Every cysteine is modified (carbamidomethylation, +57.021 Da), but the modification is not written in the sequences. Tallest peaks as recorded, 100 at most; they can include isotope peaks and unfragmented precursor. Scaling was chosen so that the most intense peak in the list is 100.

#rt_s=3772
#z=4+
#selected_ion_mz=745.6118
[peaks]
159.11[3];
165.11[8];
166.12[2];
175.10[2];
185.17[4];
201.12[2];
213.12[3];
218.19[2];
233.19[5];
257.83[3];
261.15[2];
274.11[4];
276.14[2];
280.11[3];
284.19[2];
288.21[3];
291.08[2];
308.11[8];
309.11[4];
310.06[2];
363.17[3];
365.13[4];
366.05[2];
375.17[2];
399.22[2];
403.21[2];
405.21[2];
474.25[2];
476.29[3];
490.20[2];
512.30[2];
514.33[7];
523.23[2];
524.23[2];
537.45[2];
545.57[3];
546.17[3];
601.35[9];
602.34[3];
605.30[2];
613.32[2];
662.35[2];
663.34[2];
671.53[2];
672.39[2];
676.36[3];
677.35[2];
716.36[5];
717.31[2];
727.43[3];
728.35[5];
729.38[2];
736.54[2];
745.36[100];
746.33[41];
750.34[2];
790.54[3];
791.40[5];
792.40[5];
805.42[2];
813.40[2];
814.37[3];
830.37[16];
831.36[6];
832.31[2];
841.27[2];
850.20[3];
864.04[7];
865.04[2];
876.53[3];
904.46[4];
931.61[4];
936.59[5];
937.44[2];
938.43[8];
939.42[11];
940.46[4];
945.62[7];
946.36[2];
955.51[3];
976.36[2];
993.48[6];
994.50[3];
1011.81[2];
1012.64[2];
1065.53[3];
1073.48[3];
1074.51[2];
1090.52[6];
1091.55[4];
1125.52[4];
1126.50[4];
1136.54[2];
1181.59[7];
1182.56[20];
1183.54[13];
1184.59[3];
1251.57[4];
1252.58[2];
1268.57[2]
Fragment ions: {"175.10": "y1 +R", "288.21": "y2 +L", "514.33": "y4 +PE", "257.83": "y4++", "601.35": "y5 +S", "716.36": "y6 +D", "830.37": "y7 +N", "993.48": "y8 +Y", "1090.52": "y9 +P", "405.21": "b3 +KLY", "750.34": "b6 +TED", "1065.53": "b8 +WE", "1136.54": "b9 +A", "1251.57": "b10 +D", "790.54": "b13++ +KSL", "864.04": "b14++ +F", "945.62": "b15++ +Y", "399.22": "y3-H2O", "813.40": "y7-NH3", "1073.48": "y9-NH3", "159.11": "W immonium", "602.34": "y5 isotope", "717.31": "y6 isotope", "831.36": "y7 isotope", "994.50": "y8 isotope", "1074.51": "y9-NH3 isotope", "1091.55": "y9 isotope", "1252.58": "b10 isotope"}
Potential peptides:
- KLYTEDWEADKSLFYPYNDSPELR (0.90)
Chemical formula: C137H195N31O44
Share of listed intensity explained: 24%
Bond coverage: 15 of 23
Source protein: Nebulin (NEB, P20929)
Location: 205-228
Stretches of unproven order: K1-Y3, T4-D6, W7-E8, K11-L13, P21-E22

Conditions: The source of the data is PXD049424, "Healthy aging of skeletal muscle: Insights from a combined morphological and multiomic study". Source species: Homo sapiens. Digestion of the proteins employed trypsin. The peptide ions were fragmented by HCD; the mass spectrometer was Orbitrap Fusion Lumos. Fragments were measured at unit resolution, so match them within 0.5 m/z.